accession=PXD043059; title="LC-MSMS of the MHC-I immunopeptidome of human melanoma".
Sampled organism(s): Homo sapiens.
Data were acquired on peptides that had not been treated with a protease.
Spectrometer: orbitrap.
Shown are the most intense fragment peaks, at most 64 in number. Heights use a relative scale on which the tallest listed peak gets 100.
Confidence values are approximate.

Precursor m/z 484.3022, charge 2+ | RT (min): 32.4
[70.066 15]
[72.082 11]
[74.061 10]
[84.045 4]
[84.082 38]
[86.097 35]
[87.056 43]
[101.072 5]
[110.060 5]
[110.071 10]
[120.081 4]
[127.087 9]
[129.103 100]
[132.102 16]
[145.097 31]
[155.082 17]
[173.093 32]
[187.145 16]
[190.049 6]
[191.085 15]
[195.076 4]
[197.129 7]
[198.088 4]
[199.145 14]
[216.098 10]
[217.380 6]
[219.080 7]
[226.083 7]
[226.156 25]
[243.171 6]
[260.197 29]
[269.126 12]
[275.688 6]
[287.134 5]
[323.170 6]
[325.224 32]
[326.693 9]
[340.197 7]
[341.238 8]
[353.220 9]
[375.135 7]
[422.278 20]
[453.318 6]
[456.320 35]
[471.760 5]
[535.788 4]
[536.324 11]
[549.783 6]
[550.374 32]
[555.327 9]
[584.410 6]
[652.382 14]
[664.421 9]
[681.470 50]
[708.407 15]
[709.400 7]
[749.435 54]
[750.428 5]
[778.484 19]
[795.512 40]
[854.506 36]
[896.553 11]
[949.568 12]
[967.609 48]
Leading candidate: ATNPKPVKL (prob. 99%)
Modifications: none; Explained intensity: 53%
Fragment annotation:
[70.066 15] P immonium
[72.082 11] V immonium
[74.061 10] T immonium
[84.045 4] ?
[84.082 38] K-NH3 immonium
[86.097 35] L/I immonium
[87.056 43] N immonium
[101.072 5] ?
[110.060 5] ?
[110.071 10] ?
[120.081 4] ?
[127.087 9] ?
[129.103 100] ?
[132.102 16] y1
[145.097 31] a2
[155.082 17] b2-H2O
[173.093 32] b2
[187.145 16] ?
[190.049 6] ?
[191.085 15] ?
[195.076 4] ?
[197.129 7] ?
[198.088 4] ?
[199.145 14] ?
[216.098 10] ?
[217.380 6] ?
[219.080 7] ?
[226.083 7] ?
[226.156 25] ?
[243.171 6] y2-NH3
[260.197 29] y2
[269.126 12] b3-H2O
[275.688 6] ?
[287.134 5] b3
[323.170 6] ?
[325.224 32] int. KPV
[326.693 9] ?
[340.197 7] int. NPK
[341.238 8] y6^2+
[353.220 9] ?
[375.135 7] ?
[422.278 20] int. PKPV
[453.318 6] int. KPVK
[456.320 35] y4
[471.760 5] ?
[535.788 4] ?
[536.324 11] ?
[549.783 6] ?
[550.374 32] int. PKPVK
[555.327 9] ?
[584.410 6] y5
[652.382 14] ?
[664.421 9] ?
[681.470 50] y6
[708.407 15] b7
[709.400 7] ?
[749.435 54] ?
[750.428 5] ?
[778.484 19] y7-NH3
[795.512 40] y7
[854.506 36] ?
[896.553 11] y8
[949.568 12] ?
[967.609 48] ?